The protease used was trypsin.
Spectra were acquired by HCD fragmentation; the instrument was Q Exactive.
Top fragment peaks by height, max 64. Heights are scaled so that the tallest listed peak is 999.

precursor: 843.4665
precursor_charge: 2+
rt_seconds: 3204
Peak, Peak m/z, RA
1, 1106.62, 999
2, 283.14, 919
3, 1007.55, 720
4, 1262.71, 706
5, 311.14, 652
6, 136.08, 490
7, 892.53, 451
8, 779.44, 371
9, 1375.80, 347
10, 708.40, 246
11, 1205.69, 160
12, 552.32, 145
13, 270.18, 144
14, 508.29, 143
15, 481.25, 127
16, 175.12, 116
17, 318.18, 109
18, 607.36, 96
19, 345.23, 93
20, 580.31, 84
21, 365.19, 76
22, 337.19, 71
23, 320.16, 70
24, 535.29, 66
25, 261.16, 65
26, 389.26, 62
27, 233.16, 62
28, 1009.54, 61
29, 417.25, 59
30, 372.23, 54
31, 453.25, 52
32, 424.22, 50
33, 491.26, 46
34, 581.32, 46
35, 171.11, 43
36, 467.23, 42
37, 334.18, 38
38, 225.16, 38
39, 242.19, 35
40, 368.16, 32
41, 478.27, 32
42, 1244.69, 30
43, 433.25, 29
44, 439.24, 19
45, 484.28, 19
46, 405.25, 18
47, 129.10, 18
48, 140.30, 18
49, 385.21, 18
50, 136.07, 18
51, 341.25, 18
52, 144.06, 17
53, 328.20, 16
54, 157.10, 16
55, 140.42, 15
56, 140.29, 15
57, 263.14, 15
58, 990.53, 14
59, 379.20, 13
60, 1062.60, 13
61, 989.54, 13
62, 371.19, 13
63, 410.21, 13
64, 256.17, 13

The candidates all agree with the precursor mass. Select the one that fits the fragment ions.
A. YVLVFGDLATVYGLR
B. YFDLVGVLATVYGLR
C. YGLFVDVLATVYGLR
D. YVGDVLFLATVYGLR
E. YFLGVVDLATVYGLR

E
Matched ions (b and y): 9 for A, 9 for B, 12 for C, 9 for D and 16 for E.

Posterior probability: 0.99
Peaks accounted for: y10 at 1106.62; a2 at 283.14; y9 at 1007.55; y12 at 1262.71; b2 at 311.14; Imm-Y at 136.08; y8 at 892.53; y7 at 779.44; y13 at 1375.80; y6 at 708.40; y11 at 1205.69; a5 at 552.32; int. LGV at 270.18; y4 at 508.29; b4 at 481.25; y1 at 175.12; int. FLG at 318.18; y5 at 607.36; y3 at 345.23; b5 at 580.31; int. VYG at 320.16; int. FL at 261.16; int. FL-CO at 233.16; int. FLGV at 417.25; a4 at 453.25; b3 at 424.22; y4-NH3 at 491.26; int. LG at 171.11; int. YGL at 334.18; y12-H2O at 1244.69; int. VYGL at 433.25; int. GV-CO at 129.10; y3-NH3 at 328.20; int. GV at 157.10; int. VY at 263.14; y9-NH3 at 990.53; y9-H2O at 989.54; int. GVVD at 371.19; int. GVV at 256.17